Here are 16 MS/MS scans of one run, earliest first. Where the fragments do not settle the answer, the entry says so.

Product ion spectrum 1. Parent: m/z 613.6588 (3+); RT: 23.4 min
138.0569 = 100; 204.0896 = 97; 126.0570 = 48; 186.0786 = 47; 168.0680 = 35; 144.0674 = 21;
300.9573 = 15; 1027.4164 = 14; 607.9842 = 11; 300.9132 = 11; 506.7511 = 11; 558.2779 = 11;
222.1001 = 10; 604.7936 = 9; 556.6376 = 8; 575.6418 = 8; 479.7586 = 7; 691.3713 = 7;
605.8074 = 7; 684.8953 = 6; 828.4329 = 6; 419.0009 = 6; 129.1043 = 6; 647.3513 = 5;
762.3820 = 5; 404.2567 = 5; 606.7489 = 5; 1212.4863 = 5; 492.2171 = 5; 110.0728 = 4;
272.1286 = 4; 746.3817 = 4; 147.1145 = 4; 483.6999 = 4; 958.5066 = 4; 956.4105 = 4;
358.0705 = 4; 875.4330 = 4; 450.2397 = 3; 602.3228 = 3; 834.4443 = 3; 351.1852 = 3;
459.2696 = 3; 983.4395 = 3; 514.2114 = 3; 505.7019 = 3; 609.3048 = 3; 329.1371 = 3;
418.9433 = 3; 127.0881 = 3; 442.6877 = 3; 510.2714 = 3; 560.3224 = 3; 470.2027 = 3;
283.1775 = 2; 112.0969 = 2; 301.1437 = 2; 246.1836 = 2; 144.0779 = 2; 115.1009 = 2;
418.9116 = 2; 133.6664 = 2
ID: NGPSDGPKKPVDSTGRVQ (prob. 90%)
Mods: none
Theoretical neutral mass: 1837.9282 Da
Observed mass: 1837.955 Da
What each peak is: 144.08 [a2], 459.27 [y4], 479.76 [y9 2+], 556.64 [y16 3+], 560.32 [y5], 575.64 [y17 3+], 607.98 [p-NH3 3+], 647.35 [y6], 684.90 [y13 2+], 762.38 [y7], 834.44 [y16 2+], 958.51 [y9]

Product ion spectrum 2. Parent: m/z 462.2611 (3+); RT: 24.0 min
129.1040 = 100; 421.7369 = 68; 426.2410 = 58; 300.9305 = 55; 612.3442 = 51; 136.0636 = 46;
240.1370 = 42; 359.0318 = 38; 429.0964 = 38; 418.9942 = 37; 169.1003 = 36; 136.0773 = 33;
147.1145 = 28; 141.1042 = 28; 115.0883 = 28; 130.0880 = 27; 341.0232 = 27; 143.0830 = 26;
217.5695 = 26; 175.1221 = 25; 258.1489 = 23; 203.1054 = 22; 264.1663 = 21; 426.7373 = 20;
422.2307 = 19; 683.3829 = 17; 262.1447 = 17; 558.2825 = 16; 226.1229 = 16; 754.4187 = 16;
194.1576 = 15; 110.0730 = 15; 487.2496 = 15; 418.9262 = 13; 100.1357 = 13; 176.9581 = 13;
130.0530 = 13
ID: unidentified
Observed mass: 1383.761 Da

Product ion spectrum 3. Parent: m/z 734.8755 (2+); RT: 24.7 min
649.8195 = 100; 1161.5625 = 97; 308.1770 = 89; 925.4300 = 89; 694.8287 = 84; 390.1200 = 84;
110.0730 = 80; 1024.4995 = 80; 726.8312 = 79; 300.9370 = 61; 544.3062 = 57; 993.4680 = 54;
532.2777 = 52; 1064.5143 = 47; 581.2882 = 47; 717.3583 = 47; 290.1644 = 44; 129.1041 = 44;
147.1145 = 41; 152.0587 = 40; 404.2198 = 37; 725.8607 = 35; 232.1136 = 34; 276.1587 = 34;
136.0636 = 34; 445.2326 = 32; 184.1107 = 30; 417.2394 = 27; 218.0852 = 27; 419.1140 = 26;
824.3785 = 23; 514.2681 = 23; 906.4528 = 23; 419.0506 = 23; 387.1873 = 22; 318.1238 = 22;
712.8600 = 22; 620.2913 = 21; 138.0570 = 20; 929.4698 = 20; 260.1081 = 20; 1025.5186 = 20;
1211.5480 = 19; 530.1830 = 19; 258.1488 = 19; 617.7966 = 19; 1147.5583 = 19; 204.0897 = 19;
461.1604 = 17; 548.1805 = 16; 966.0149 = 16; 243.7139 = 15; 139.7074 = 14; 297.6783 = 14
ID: GIHHVTAMTSSAEK (prob. 98%)
Mods: none
Theoretical neutral mass: 1467.7140 Da
Observed mass: 1467.736 Da
What each peak is: 110.07 [imm(H)], 129.10 [y1-H2O], 147.11 [y1], 258.15 [y2-H2O], 276.16 [y2], 290.16 [b3-H2O], 308.18 [b3], 417.24 [a4], 445.23 [b4], 544.31 [b5], 581.29 [y11 2+], 649.82 [y12 2+], 725.86 [p-H2O 2+], 824.38 [y8], 925.43 [y9], 1024.50 [y10], 1161.56 [y11]
Likely co-fragmented peptide: QMM(+15.99)ASM(+15.99)QVQQEK [z=2] - 260.11 [b2], 404.22 [y3], 532.28 [y4], 1064.51 [y9], 1211.55 [y10]

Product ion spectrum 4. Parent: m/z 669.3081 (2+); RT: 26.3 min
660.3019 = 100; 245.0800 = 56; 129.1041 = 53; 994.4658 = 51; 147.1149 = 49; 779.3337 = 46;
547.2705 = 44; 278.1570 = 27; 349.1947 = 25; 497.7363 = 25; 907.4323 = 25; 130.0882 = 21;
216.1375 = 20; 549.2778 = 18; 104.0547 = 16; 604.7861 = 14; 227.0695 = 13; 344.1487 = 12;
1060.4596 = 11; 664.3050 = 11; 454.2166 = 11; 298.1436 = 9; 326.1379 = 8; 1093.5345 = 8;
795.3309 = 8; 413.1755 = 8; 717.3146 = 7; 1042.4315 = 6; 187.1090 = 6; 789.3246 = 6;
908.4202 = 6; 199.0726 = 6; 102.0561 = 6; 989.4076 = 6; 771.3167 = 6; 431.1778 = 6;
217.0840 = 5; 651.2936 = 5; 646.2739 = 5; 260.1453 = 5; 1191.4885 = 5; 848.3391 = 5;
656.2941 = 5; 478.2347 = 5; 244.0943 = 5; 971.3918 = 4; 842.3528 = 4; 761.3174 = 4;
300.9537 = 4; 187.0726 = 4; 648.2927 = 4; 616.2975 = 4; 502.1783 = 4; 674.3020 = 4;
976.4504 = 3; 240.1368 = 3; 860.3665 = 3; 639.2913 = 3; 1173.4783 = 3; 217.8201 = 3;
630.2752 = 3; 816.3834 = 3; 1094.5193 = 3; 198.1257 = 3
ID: unassigned
Observed mass: 1336.602 Da

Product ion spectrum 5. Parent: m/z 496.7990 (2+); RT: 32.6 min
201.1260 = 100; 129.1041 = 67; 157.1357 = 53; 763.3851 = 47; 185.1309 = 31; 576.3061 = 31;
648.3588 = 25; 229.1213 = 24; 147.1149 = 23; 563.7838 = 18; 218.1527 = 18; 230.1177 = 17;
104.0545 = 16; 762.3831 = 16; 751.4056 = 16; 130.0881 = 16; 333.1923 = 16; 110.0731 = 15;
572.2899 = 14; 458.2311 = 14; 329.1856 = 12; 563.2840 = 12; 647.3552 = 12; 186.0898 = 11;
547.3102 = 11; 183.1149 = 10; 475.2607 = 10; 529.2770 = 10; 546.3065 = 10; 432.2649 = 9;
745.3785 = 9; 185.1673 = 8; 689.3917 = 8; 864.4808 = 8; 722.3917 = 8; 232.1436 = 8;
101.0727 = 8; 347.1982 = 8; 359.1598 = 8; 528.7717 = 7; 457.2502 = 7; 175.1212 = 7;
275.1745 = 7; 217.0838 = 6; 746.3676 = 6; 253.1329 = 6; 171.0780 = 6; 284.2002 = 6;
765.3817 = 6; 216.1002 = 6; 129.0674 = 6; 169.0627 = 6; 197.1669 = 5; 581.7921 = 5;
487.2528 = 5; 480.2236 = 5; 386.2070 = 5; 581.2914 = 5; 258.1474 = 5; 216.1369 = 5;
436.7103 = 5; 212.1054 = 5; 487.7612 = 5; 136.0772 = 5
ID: KLTFVEQK (prob. 70%)
Observed mass: 991.583 Da
What each peak is: 130.09 [y1-NH3], 147.11 [y1], 258.15 [y2-NH3], 275.17 [y2], 386.21 [y3-H2O], 751.41 [y6], 864.48 [y7]

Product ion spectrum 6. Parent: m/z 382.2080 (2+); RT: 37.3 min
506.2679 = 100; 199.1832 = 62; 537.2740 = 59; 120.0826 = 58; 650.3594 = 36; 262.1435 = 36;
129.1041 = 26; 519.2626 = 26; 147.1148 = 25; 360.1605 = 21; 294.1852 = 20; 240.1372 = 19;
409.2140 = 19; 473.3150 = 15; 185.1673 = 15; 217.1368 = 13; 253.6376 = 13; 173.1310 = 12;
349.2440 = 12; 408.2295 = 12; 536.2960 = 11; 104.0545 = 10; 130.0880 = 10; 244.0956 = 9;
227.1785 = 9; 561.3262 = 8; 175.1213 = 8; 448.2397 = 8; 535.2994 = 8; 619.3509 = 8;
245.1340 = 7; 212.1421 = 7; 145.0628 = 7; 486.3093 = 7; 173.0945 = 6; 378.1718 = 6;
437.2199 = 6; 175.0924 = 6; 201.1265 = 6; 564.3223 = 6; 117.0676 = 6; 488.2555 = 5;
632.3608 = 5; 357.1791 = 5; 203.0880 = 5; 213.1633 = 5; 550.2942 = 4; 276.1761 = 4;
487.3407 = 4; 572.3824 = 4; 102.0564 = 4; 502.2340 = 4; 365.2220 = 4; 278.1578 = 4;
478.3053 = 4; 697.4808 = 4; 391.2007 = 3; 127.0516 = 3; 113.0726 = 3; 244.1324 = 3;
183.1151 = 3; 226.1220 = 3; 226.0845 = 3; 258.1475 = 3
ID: GSIPFDK (prob. 80%)
Observed mass: 762.401 Da
What each peak is: 117.07 [a2], 120.08 [imm(F)], 127.05 [b2-H2O], 129.10 [y1-H2O], 130.09 [y1-NH3], 145.06 [b2], 147.11 [y1], 240.14 [b3-H2O], 244.13 [y2-H2O], 253.64 [y4 2+], 258.15 [b3], 262.14 [y2], 360.16 [internal-PFD], 391.20 [y3-H2O], 409.21 [y3], 488.26 [y4-H2O], 506.27 [y4], 619.35 [y5]

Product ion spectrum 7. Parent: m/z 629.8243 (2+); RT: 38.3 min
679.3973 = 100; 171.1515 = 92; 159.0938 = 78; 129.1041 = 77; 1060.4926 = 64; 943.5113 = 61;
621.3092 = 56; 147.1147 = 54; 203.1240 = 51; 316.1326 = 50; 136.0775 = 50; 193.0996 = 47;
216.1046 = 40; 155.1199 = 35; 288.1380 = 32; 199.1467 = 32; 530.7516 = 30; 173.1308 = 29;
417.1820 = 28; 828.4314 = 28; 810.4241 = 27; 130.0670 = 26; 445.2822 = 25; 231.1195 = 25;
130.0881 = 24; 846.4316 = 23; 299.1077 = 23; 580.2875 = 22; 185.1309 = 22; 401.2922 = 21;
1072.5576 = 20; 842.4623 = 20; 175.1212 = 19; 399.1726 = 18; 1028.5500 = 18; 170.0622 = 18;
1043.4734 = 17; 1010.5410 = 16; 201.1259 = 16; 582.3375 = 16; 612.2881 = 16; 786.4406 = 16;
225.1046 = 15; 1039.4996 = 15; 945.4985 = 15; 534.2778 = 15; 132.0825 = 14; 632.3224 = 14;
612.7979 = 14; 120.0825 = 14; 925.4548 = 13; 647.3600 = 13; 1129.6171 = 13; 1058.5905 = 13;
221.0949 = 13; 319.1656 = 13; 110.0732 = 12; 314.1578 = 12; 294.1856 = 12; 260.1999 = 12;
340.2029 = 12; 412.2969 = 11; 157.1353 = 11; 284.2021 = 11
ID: none found
Observed mass: 1257.634 Da

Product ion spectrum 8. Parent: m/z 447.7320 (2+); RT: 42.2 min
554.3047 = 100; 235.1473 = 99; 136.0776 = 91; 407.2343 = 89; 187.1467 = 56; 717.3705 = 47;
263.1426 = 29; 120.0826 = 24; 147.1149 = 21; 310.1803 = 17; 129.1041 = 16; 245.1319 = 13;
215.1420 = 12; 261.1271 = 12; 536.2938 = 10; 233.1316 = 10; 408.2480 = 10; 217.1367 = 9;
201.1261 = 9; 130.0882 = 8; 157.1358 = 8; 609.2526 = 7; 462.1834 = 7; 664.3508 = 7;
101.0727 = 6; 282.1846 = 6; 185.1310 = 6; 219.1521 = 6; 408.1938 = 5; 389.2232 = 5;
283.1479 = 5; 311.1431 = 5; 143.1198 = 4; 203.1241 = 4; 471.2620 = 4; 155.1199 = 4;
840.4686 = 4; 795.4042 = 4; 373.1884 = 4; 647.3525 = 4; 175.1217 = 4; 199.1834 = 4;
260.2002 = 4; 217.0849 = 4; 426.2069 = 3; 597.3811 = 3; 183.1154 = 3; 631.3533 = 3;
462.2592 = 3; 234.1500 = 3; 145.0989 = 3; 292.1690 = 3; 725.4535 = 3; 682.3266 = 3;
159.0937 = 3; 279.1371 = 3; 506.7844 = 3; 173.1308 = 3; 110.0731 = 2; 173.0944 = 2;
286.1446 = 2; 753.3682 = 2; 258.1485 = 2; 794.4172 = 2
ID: no peptide assigned
Observed mass: 893.449 Da

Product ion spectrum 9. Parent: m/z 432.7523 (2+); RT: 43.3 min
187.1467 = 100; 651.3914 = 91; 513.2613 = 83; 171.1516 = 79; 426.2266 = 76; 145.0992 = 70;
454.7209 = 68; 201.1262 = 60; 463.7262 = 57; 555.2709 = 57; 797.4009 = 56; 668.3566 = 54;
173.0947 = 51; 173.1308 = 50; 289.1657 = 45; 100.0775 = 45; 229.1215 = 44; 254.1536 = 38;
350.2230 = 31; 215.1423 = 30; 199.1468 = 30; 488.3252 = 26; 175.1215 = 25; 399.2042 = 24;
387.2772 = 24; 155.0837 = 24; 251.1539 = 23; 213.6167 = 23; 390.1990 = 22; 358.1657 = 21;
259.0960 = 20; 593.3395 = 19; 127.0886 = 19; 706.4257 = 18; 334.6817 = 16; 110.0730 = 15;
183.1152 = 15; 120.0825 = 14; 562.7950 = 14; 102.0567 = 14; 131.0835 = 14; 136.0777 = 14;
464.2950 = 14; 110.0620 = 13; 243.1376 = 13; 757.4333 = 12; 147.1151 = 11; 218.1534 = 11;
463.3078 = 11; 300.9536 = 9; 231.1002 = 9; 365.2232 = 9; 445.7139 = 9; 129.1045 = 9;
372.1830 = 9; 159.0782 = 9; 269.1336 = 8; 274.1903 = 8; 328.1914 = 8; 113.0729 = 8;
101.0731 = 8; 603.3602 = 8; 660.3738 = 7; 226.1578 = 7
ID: GTLEVFAK (prob. 90%)
Mods: none
Theoretical neutral mass: 863.4753 Da
Observed mass: 863.490 Da
What each peak is: 102.06 [imm(E)], 120.08 [imm(F)], 129.10 [y1-H2O], 131.08 [a2], 147.12 [y1], 159.08 [b2], 201.13 [y2-NH3], 218.15 [y2], 254.15 [b3-H2O], 365.22 [y3], 464.30 [y4], 593.34 [y5], 706.43 [y6]
Likely co-fragmented peptide: ATVVEELEHGGR [z=3] - 173.09 [b2], 175.12 [y1], 289.17 [y3], 426.23 [y4], 555.27 [y5], 668.36 [y6], 797.40 [y7]

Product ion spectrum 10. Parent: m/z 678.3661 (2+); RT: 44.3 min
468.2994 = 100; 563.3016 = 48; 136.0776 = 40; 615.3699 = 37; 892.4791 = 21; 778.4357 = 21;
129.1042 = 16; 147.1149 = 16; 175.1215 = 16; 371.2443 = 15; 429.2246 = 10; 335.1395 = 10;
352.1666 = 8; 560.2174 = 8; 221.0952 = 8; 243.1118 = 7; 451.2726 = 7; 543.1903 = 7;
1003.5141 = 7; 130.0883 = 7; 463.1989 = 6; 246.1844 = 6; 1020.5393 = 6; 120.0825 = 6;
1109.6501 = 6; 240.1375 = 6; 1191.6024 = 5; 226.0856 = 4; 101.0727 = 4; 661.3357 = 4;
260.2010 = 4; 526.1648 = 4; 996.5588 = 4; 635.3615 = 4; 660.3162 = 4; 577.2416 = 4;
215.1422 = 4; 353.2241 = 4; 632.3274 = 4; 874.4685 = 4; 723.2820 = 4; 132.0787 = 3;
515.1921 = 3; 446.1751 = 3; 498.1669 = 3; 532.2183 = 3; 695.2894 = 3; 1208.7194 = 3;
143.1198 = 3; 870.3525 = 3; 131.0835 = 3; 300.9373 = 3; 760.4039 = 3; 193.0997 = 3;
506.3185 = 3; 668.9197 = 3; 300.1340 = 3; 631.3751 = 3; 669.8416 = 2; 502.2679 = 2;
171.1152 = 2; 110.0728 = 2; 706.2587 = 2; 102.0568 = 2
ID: no reliable match
Observed mass: 1354.718 Da

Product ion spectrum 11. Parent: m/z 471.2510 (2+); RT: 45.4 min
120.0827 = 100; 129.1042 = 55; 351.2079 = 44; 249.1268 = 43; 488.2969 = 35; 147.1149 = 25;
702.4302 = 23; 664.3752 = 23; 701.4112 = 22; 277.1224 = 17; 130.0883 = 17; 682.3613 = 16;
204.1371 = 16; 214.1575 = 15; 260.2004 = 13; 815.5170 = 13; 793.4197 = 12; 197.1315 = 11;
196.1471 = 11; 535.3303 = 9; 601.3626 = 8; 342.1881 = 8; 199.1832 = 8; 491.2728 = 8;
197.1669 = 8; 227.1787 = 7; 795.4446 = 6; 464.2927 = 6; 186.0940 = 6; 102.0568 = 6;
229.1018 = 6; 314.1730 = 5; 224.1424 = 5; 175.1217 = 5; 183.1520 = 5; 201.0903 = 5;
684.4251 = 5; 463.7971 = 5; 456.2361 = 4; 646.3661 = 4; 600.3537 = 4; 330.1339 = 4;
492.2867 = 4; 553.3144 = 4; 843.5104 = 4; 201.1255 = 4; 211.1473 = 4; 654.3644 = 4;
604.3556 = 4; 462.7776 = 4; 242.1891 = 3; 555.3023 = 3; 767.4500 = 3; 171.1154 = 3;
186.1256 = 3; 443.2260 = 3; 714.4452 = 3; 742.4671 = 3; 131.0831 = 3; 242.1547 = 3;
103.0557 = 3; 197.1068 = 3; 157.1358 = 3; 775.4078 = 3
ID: no peptide assigned
Observed mass: 940.487 Da

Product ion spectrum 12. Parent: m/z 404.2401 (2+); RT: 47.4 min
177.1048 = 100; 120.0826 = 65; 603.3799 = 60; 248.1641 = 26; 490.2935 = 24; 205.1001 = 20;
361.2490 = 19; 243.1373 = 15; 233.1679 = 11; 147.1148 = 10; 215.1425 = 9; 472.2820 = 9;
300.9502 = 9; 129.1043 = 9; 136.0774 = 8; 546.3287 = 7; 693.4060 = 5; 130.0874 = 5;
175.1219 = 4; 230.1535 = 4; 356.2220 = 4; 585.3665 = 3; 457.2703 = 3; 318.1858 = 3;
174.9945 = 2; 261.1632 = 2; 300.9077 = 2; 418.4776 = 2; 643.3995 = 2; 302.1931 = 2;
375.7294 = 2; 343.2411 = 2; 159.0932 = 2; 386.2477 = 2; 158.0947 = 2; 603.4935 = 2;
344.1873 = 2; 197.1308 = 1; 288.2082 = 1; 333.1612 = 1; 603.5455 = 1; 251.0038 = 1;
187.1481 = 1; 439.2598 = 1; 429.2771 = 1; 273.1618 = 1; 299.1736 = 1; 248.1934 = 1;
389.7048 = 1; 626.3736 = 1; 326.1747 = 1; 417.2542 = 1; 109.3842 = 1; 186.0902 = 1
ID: GFLELTK (prob. 95%)
Mods: none
Theoretical neutral mass: 806.4538 Da
Observed mass: 806.466 Da
What each peak is: 120.08 [imm(F)], 129.10 [y1-H2O], 130.09 [y1-NH3], 147.11 [y1], 177.10 [a2], 187.15 [internal-LT-CO], 197.13 [internal-LT-H2O], 205.10 [b2], 215.14 [internal-LT], 230.15 [y2-H2O], 233.17 [internal-FL-CO], 243.14 [internal-LE], 248.16 [y2], 261.16 [internal-FL], 302.19 [y5 2+], 318.19 [b3], 326.17 [internal-ELT-H2O], 343.24 [y3-H2O], 344.19 [internal-ELT], 356.22 [internal-LEL], 361.25 [y3], 375.73 [y6 2+], 457.27 [internal-LELT], 472.28 [y4-H2O], 490.29 [y4], 585.37 [y5-H2O], 603.38 [y5]

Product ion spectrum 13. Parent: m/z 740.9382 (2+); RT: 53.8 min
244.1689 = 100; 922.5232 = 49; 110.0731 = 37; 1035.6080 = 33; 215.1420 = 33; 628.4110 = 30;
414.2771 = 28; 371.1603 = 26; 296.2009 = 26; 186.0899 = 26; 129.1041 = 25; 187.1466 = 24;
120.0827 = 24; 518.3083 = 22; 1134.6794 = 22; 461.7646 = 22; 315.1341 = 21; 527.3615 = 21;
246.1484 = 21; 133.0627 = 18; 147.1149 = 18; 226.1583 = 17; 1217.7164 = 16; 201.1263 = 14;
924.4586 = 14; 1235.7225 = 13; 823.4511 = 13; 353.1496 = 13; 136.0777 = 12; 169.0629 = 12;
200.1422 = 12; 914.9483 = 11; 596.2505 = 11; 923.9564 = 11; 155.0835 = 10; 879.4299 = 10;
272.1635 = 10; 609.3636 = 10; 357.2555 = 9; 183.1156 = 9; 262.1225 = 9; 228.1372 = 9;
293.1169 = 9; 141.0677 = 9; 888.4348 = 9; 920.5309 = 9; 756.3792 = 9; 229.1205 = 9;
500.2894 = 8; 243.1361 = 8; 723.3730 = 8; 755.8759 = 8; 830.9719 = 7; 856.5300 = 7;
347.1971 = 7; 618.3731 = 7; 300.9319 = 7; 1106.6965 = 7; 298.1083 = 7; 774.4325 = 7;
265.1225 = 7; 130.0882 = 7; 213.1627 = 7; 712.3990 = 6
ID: VNNRPELVIVTLN (prob. 95%)
Mods: none
Theoretical neutral mass: 1479.8409 Da
Observed mass: 1479.862 Da
What each peak is: 133.06 [y1], 228.14 [y2-H2O], 229.12 [y2-NH3], 246.15 [y2], 347.20 [y3], 461.76 [b8 2+], 518.31 [b9 2+], 609.36 [b11-H2O 2+], 618.37 [b11 2+], 823.45 [b7], 922.52 [b8], 1035.61 [b9], 1134.68 [b10], 1217.72 [b11-H2O], 1235.72 [b11]

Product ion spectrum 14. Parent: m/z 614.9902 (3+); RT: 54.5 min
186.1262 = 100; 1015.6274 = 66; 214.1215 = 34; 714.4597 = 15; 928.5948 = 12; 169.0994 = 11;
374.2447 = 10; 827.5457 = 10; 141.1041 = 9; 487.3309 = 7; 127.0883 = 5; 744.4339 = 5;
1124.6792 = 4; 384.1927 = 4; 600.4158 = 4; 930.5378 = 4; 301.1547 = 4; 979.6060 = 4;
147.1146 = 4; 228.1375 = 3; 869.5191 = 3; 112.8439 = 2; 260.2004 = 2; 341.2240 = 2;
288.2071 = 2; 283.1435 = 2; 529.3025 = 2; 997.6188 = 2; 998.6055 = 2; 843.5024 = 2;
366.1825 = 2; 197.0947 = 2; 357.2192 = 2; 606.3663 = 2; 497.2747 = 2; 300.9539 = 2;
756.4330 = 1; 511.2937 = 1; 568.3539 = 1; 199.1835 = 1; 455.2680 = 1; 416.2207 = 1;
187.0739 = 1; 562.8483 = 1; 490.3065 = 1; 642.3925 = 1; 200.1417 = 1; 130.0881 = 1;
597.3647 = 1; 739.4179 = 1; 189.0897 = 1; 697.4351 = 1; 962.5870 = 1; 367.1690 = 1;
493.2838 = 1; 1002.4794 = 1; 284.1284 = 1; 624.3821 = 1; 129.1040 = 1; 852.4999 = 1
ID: unassigned
Observed mass: 1841.949 Da

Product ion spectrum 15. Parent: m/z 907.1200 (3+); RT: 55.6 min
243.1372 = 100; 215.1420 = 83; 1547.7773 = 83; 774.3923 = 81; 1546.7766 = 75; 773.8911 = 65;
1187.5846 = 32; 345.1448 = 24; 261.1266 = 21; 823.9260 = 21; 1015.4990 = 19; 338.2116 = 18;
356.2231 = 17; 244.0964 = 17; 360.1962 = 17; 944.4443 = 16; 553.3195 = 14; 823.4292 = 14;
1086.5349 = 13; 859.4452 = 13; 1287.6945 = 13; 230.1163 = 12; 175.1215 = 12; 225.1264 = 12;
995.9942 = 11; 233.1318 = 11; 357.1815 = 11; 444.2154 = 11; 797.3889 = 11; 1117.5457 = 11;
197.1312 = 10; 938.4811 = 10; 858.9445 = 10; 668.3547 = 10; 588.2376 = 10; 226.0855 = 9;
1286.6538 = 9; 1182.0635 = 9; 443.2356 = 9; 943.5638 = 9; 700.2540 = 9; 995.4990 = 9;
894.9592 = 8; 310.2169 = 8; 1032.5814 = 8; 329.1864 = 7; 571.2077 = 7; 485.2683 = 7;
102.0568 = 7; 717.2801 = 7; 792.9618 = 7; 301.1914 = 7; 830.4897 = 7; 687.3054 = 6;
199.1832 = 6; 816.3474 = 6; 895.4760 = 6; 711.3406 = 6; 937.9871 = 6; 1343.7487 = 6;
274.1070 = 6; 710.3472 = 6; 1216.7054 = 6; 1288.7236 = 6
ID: none found
Observed mass: 2718.338 Da

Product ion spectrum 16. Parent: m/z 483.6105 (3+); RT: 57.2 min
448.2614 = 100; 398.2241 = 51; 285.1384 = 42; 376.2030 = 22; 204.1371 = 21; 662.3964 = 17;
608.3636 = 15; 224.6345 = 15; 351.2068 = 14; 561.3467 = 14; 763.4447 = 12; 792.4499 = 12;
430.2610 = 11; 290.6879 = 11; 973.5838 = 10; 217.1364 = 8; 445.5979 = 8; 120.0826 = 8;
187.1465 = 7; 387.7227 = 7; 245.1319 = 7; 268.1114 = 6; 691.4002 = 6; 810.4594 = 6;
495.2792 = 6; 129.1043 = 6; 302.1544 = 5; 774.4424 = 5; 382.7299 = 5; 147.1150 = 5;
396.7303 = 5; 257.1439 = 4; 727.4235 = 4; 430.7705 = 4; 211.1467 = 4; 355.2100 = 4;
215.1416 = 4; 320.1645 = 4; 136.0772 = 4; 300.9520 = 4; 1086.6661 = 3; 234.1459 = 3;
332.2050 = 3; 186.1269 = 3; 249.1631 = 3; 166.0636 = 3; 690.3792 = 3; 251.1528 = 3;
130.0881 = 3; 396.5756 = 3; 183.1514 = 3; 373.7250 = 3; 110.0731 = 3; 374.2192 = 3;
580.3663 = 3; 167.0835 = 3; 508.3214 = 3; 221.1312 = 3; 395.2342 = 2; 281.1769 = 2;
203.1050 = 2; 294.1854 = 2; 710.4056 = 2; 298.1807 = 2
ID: unknown
Observed mass: 1447.810 Da

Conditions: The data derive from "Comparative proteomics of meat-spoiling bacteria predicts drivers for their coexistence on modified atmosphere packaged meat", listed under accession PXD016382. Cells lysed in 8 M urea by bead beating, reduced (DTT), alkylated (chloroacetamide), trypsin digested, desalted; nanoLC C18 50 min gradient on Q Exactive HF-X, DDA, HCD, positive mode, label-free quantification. Sample conditions: material: bacterial cells; medium: meat simulation medium; time: exponential growth phase. Digestion was done with trypsin. Instrument = Q Exactive HF-X; fragmentation = HCD.